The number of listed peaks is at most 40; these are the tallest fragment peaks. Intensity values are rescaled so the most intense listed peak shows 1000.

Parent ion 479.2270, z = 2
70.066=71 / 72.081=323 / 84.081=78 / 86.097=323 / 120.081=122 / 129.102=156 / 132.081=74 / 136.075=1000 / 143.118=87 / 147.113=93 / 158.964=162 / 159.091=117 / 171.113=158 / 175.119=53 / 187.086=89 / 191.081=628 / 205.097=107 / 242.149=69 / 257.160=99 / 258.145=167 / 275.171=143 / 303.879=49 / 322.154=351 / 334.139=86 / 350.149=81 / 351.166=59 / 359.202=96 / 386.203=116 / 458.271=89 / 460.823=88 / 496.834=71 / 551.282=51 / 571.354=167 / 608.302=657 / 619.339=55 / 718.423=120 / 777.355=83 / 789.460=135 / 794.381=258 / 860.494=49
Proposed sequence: YWGFEQK (secure, 99%)
Modified residues: none; Matched intensity: 56%; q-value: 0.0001; Taxon: Nitrososphaera viennensis; Order taken from the database: F4-E5
Peak annotations: {"y1": 147.11, "y2": 275.17, "y4": 551.28, "y5": 608.30, "y6": 794.38, "b2": 350.15, "y1-H2O": 129.10, "y2-H2O": 257.16, "y2-NH3": 258.15, "y3-H2O": 386.20, "y6-NH3": 777.36, "a2": 322.15, "int(GF)": 205.10, "int(GFE)": 334.14, "Imm-K-NH3": 84.08, "Imm-F": 120.08, "Imm-Y": 136.08, "Imm-W": 159.09}

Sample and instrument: Derived from Nitrososphaera viennensis EN76. Recorded for this sample: strain: EN76; material: membrane fraction; medium: freshwater medium with ammonium chloride and pyruvate; setting: continuous bioreactor culture; extract: n-dodecyl-beta-D-maltoside solubilised membrane proteins, gel bands. Digestion protease: trypsin. Instrument: Q Exactive HF. The software merged each recognised isotope cluster into one peak at charge 1.